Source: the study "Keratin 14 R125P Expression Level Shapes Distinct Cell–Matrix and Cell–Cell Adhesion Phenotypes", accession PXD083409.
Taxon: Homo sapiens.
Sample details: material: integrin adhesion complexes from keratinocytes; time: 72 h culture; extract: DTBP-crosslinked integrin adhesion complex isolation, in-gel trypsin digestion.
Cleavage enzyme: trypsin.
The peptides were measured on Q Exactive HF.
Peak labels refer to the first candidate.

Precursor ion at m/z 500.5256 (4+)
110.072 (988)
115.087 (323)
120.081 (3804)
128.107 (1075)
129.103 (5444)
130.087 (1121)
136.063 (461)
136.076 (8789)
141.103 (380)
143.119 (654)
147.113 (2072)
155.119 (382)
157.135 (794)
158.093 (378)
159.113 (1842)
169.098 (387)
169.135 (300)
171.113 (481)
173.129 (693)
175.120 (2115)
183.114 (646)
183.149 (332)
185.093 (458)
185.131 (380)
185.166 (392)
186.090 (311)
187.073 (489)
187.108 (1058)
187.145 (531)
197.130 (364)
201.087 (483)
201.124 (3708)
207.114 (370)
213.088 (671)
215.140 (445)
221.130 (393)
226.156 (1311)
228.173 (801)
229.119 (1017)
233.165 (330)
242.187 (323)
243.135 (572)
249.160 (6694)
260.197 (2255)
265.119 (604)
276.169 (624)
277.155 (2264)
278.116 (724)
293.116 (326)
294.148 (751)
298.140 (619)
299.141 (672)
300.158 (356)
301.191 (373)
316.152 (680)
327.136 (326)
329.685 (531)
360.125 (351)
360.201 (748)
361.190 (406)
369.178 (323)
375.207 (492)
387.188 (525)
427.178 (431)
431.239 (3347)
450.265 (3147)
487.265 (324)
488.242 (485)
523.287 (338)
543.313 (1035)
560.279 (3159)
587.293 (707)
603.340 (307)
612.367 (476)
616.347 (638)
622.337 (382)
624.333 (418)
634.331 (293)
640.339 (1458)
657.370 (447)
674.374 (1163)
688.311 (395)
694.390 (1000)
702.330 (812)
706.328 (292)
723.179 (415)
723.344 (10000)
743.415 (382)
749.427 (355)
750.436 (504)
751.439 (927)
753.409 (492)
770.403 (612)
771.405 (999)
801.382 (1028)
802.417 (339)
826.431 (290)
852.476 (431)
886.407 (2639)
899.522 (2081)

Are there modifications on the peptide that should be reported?
Yes - oxidation on M3.

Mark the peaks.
[(147.113, "y1 +K"), (260.197, "y2 +L"), (674.374, "y6"), (899.522, "y8 +PK"), (450.265, "y8 2+"), (543.313, "y10 2+ +SV"), (657.370, "y12 2+ +DI"), (228.173, "b2 +VK"), (375.207, "b3 +M[Oxidation]"), (587.293, "b5 +PD"), (294.148, "b5 2+"), (801.382, "b7 +VD"), (523.287, "b14 3+"), (129.103, "y1-H2O"), (130.087, "y1-NH3"), (242.187, "y2-H2O")]

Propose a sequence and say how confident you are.
VKM[Oxidation]PDVDISVPKIEGDLK
Chance of being right: 0.99
Next best: none found